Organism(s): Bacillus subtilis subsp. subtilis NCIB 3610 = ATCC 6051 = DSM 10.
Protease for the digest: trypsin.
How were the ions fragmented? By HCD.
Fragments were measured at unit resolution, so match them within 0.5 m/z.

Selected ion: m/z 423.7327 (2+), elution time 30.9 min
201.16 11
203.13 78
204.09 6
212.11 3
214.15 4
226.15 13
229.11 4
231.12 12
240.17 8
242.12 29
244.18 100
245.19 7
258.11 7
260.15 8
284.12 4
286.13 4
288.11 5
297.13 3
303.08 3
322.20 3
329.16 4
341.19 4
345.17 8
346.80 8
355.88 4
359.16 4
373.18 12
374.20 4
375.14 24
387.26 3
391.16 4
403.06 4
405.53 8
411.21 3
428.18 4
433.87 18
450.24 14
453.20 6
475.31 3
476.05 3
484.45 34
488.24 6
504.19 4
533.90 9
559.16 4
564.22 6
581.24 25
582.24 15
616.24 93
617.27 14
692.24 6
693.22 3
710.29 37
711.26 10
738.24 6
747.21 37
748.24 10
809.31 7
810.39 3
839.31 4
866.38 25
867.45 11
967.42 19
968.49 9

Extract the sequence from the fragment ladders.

The neutral mass calculated from the precursor m/z 423.7327 and charge 2+ is 845.451 Da.

y ladder as read from the C-terminus, with water plus a proton (19.018) as the base:
y2 244.18: +225.16 = maybe K/Q + P; order not shown
y3 375.14: +130.96 = M
y4 488.24: +113.10 = L/I
y5 559.16: +70.92 = A
y6 616.24: +57.08 = G
y7 747.21: +130.97 = M
Gap from the last y ion to MH+: 99.25 = V

b ladder, starting at 1.007 for a proton, read from the N-terminus:
b2 231.12: +230.11 = maybe D + D, or E + T, or M + V; order not shown
b3 288.11: +56.99 = G
b4 359.16: +71.05 = A

These singly charged ions give only part of the sequence: VMGALM<gap 225.16>. Mass does not tell L from I, so L stands for either.

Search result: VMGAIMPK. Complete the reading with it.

PK weighs 225.148, for the gap of 225.16.
Its calculated mass is 845.450 Da, and the precursor gives 845.451.

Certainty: near certain
Peaks accounted for: {"203.13": "a2", "226.15": "y2-H2O", "231.12": "b2", "244.18": "y2", "260.15": "a3", "288.11": "b3", "341.19": "b4-H2O", "359.16": "b4", "375.14": "y3", "488.24": "y4", "559.16": "y5", "616.24": "y6", "617.27": "y6 13C", "747.21": "y7", "748.24": "y7 13C"}